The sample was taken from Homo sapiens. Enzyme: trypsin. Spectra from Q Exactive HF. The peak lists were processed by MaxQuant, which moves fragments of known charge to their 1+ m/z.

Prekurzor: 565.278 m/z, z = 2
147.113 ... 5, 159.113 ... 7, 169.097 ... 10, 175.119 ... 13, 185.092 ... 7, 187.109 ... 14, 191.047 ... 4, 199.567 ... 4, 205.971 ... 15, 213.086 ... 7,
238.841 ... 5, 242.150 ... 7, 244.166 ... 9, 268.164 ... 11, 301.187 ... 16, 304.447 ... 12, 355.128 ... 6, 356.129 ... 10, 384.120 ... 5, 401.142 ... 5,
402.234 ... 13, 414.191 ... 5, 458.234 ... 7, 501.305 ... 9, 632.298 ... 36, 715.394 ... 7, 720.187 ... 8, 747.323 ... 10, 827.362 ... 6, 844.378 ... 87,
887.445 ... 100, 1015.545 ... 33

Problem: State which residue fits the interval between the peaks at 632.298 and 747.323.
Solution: The observed gap, 115.025, agrees with the residue mass of aspartate (D), 115.027.

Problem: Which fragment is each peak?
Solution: 175.119 [y1]; 458.234 [y4]; 632.298 [y6]; 747.323 [y7]; 844.378 [y8]; 187.109 [b2]; 169.097 [b2-H2O]; 268.164 [b3-H2O]; 159.113 [a2]; 185.092 [PD-CO internal]; 213.086 [PD internal]

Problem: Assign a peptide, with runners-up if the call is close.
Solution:
1. VSVPDSSGPER 99%

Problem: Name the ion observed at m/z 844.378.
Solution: m/z 844.378 is due to y8, that is, the last 8 residues (PDSSGPER), charge 1+.